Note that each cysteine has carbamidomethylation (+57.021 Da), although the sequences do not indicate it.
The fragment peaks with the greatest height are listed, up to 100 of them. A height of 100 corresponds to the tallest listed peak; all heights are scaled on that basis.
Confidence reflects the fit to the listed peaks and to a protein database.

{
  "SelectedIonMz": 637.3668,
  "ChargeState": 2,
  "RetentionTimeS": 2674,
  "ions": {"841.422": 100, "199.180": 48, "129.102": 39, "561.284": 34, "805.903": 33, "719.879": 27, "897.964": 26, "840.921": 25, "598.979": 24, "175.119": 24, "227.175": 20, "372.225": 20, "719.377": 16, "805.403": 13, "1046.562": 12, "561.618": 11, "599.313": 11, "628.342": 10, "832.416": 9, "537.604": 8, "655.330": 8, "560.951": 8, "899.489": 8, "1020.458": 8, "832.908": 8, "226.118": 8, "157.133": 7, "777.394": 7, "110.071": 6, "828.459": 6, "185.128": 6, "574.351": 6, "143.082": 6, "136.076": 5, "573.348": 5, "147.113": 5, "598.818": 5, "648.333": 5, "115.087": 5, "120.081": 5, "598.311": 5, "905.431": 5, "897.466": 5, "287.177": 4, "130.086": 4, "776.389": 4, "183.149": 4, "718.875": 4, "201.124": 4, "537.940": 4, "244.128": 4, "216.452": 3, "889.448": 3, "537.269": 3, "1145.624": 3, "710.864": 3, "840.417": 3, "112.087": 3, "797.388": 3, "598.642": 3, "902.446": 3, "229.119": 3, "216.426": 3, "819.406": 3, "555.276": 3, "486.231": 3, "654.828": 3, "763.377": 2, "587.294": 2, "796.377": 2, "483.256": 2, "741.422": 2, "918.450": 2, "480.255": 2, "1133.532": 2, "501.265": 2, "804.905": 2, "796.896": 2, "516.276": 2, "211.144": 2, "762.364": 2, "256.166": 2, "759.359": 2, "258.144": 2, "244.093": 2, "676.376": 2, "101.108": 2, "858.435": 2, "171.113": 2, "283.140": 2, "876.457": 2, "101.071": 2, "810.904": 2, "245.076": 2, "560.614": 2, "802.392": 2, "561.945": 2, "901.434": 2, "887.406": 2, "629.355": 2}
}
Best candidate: KVFASLPQVER
Estimated probability: 0.90
Mods: none; Error: +0.0 ppm; Share of listed intensity explained: 13%; Cleavages seen: 8 of 10; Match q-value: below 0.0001; Source protein: WD repeat-containing protein 1 (Wdr1, O88342); Position in protein: 7-17; Taxon: Mus musculus; Residues whose order the peaks leave open: Q8-E10
Peak assignments: imm Q at 101.071; a1 at 101.108; imm R-NH3 at 112.087; imm F at 120.081; y1 at 175.119; b2-NH3 at 211.144; b7++ at 372.225; b5-NH3 at 516.276; y5 at 628.342; b6-NH3 at 629.355; y6 at 741.422; y7 at 828.459; y8 at 899.489; y9 at 1046.562; y10 at 1145.624

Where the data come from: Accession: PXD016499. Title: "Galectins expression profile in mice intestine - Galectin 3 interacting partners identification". Sample species: Mus musculus. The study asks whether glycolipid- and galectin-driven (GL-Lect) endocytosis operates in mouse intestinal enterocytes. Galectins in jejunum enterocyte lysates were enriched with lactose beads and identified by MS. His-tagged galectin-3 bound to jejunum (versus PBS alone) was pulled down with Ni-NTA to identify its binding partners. Sample details: strain: C57BL/6; material: jejunum enterocytes. Digestion was done with trypsin. Which fragmentation method? HCD.